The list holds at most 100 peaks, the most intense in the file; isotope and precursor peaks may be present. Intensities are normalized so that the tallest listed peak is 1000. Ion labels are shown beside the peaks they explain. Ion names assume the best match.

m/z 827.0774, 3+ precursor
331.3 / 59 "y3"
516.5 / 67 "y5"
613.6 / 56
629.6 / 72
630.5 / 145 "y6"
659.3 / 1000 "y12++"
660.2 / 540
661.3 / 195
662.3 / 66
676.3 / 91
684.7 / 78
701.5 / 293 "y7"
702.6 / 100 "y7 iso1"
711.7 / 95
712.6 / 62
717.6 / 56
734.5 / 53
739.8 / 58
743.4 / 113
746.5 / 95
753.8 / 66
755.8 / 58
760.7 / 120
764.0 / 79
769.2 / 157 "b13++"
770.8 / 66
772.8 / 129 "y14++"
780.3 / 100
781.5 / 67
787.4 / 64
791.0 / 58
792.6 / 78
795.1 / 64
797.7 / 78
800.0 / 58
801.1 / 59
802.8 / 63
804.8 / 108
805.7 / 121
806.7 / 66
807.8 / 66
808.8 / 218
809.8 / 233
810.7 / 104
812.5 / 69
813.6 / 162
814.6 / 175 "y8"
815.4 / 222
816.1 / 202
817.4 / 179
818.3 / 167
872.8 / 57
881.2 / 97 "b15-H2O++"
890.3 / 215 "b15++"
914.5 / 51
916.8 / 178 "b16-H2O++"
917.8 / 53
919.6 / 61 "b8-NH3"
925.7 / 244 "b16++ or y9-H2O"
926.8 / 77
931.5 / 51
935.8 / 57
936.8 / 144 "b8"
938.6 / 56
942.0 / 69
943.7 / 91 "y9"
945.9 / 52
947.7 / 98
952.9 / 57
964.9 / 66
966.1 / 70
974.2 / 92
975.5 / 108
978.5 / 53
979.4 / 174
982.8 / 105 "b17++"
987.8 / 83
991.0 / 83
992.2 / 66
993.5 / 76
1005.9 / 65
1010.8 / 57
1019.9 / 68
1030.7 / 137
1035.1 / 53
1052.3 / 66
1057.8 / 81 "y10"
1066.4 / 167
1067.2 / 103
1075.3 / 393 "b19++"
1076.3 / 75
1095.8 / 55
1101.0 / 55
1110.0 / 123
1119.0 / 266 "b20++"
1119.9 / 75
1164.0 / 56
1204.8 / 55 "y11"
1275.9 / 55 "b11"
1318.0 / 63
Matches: {"KAETYTQNPELFNELANGQSPK": 0.99}
Monoisotopic mass: 2478.2027 Da
Matched intensity: 36%
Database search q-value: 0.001
Protein: Carbonic anhydrase (SELMODRAFT_95906, D8RL10)
Residues: 21-42
Protein's organism: Selaginella moellendorffii
Measured neutral mass: 2478.210 Da
Termini: one end was not made by the enzyme

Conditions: The origin of the sample is Selaginella moellendorffii. Sample details: run type: fraction series; material: green tissue; extract: native protein extract, size exclusion chromatography; fraction: SEC fraction 26. Digestion was done with trypsin. Acquisition was done on Orbitrap Fusion Lumos. MS2 resolution: low (0.5 m/z tolerance).